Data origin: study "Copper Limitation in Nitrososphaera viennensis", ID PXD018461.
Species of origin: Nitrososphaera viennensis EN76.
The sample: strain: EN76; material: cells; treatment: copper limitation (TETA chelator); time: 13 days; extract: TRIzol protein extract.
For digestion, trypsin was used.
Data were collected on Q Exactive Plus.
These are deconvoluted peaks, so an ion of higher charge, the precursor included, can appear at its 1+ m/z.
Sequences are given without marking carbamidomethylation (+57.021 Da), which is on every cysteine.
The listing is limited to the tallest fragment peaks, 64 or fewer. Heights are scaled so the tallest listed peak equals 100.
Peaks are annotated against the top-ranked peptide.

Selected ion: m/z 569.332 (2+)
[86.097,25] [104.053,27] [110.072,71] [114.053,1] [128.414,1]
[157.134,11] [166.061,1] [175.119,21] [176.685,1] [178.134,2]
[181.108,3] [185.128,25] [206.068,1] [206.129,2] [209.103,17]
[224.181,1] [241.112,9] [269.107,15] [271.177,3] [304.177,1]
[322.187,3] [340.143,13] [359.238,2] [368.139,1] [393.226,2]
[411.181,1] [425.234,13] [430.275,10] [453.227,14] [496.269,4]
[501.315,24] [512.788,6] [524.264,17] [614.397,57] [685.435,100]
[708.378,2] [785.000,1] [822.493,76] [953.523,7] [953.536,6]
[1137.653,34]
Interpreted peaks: 175.119 -> y_1 +R, 359.238 -> y_3 +AI, 430.275 -> y_4 +A, 501.315 -> y_5 +A, 614.397 -> y_6 +I, 685.435 -> y_7 +A, 822.493 -> y_8 +H, 953.536 -> y_9 +M, 512.788 -> y_10^2+ +A, 185.128 -> b_2 +LA, 453.227 -> b_4 +MH, 524.264 -> b_5 +A, 708.378 -> b_7 +IA, 271.177 -> y_2-17, 157.134 -> a_2, 425.234 -> a_4, 496.269 -> a_5, 1137.653 -> precursor, 181.108 -> HA-28 internal, 209.103 -> HA internal, 241.112 -> MH-28 internal, 269.107 -> MH internal, 322.187 -> HAI internal, 340.143 -> AMH internal, 393.226 -> HAIA internal, 411.181 -> AMHA internal, 86.097 -> immonium L/I, 104.053 -> immonium M, 110.072 -> immonium H
Match: LAMHAIAAAIR
Match confidence: 99%
Modified residues: none
Chemical formula: C50H88N16O12S
Matched intensity: 96%
Backbone bonds with an ion: 9 of 10
Source protein: Proteasome subunit beta (psmB2, A0A060HI51)
Species: Nitrososphaera viennensis
Stretches of unproven order: A9-I10